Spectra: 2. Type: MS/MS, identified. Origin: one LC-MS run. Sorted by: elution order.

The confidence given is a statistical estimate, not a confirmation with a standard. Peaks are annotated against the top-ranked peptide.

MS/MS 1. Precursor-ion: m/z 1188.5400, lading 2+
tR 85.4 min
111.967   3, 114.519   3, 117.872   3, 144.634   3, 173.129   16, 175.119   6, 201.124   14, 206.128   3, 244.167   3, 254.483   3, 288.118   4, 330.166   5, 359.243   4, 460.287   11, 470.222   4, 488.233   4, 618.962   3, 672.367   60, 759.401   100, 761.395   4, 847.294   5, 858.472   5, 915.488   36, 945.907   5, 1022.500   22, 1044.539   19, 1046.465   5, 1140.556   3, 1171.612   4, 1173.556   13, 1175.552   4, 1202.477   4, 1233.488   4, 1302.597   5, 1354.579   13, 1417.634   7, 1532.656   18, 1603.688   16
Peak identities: {"y7": 759.401, "y6": 672.367, "y9": 915.488, "y10": 1044.539, "y14": 1532.656, "internal-SI-CO": 173.129, "y15": 1603.688, "internal-SI": 201.124, "y11": 1173.556, "y4": 460.287, "y13": 1417.634, "y1": 175.119, "y12": 1302.597, "y8": 858.472, "y18²⁺": 945.907, "internal-SIE": 330.166, "y3": 359.243, "internal-EGT": 288.118}
Suggested sequence: [Carbamyl]-NKSIEGTADDEEEGVSPDTAIR
Match confidence: 99%
Competing matches: -
Calculated mass: 2375.0725 Da; Error: -2.9 ppm; Share of listed intensity explained: 78%; Protein match: Sister chromatid cohesion protein PDS5 homolog A (PDS5A, Q29RF7)

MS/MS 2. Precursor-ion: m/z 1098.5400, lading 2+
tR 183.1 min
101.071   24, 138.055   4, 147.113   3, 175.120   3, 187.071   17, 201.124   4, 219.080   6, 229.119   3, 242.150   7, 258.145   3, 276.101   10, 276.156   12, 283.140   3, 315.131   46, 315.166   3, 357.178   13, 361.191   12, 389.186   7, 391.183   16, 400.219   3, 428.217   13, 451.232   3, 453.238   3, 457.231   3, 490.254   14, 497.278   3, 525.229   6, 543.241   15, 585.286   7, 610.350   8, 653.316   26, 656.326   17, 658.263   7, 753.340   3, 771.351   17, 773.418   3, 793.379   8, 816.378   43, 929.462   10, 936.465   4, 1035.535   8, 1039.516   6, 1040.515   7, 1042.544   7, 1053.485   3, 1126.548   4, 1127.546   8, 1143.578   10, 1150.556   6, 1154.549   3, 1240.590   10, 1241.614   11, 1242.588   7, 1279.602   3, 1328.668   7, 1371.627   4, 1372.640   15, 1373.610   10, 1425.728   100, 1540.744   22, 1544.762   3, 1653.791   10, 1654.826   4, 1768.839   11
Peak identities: {"y12": 1425.728, "b3": 315.131, "y6": 816.378, "y5": 653.316, "immonium Q": 101.071, "y13": 1540.744, "b6": 656.326, "b2": 187.071, "b7": 771.351, "y3": 391.183, "b5": 543.241, "y4": 490.254, "b4": 428.217, "internal-QLD": 357.178, "y2": 276.156, "y7": 929.462, "y8": 1042.544, "internal-QL": 242.150, "y11": 1328.668, "b5-H2O": 525.229, "internal-LD-CO": 201.124, "internal-LD": 229.119, "internal-PGQ": 283.140, "y1": 147.113, "b7-H2O": 753.340, "a4": 400.219, "b10": 1053.485, "internal-LDLD": 457.231, "y2-H2O": 258.145}
Suggested sequence: GEQLDLDPGQTLIYYVDEK
Match confidence: 99%
Competing matches: -
Calculated mass: 2195.0634 Da; Error: +0.9 ppm; Share of listed intensity explained: 67%; Protein match: Epithelial cell adhesion molecule (EPCAM, P16422)

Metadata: The sample was prepared from Homo sapiens. The sample: material: cell line. The data were collected using HCD fragmentation.